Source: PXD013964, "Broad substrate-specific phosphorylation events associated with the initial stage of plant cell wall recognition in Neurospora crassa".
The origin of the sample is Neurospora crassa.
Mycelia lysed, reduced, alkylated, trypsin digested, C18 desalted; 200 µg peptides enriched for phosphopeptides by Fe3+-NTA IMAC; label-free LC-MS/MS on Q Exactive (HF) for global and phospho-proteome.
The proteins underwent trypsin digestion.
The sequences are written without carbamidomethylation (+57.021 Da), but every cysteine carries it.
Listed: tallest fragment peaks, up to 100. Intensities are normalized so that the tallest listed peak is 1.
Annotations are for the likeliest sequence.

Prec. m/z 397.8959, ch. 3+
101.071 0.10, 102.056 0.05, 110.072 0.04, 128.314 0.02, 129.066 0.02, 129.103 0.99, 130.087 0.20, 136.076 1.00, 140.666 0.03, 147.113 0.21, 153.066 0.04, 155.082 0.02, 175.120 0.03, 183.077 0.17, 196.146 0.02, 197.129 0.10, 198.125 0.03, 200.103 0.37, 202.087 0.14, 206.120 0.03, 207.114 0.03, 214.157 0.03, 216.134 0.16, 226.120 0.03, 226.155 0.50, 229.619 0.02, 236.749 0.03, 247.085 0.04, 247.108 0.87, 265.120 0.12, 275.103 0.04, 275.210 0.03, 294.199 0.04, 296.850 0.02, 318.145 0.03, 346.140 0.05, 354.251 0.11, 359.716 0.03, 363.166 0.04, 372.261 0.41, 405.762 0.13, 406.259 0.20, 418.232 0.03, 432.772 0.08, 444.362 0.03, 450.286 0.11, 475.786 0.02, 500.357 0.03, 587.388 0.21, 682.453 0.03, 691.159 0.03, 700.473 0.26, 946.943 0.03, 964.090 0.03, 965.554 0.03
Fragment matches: y1 (147.113); y2 (275.210); y3 (372.261); y4 (500.357); y5 (587.388); y5(2+) (294.199); y6 (700.473); y8(2+) (450.286); y1-H2O (129.103); y1-NH3 (130.087); y3-H2O (354.251); y7-H2O(2+) (405.762); y7-NH3(2+) (406.259); b2-H2O (275.103); b3-H2O (346.140); a1 (102.056); a2 (265.120); SK-H2O internal (198.125); AQ internal (200.103); SK internal (216.134); KP internal (226.155); YAQ internal (363.166); Imm-Q (101.071); Imm-Y (136.076)
Candidate peptides:
#1 EYAQLSKPKK - confident, 99%
Modifications: none
Formula: C54H90N14O16
Theoretical neutral mass: 1190.6659 Da
Precursor mass error: -0.0 ppm
Share of listed intensity explained: 72%
Bond coverage: 7 of 9
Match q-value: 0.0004
Protein match: 60S ribosomal protein L34 (NCU07857, Q7RVY8)